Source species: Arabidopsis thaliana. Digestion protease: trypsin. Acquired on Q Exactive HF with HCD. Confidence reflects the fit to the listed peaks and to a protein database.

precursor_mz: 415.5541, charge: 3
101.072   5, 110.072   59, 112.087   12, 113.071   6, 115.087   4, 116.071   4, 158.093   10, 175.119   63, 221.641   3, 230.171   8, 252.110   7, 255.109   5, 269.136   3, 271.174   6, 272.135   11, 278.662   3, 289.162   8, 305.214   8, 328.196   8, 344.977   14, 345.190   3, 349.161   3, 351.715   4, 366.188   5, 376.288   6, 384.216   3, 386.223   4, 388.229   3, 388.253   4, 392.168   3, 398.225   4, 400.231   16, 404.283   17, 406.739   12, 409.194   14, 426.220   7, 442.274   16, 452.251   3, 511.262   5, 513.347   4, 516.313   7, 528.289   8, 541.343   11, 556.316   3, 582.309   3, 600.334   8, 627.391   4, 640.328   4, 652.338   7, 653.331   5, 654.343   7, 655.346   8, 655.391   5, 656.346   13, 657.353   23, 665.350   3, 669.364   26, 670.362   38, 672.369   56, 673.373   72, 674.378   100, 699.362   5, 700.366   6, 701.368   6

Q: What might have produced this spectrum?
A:
#1 (+304.21)-M(+15.99)QHQGPAR: 98%

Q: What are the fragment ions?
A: 175.119 [y(1)]; 400.231 [y(4)]; 528.289 [y(5)]; 665.350 [y(6)]; 452.251 [b(1)]; 158.093 [y(1)-17]; 511.262 [y(5)-17]; 516.313 [b(2)-64]; 699.362 [b(3)-18]; 101.072 [Imm-Q]; 110.072 [Imm-H]; 112.087 [Imm-R-17]; 305.214 [cleaved tag]

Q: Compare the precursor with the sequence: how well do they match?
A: The calculated m/z comes out at 415.5545, for an error of -0.9 ppm.

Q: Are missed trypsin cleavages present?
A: None.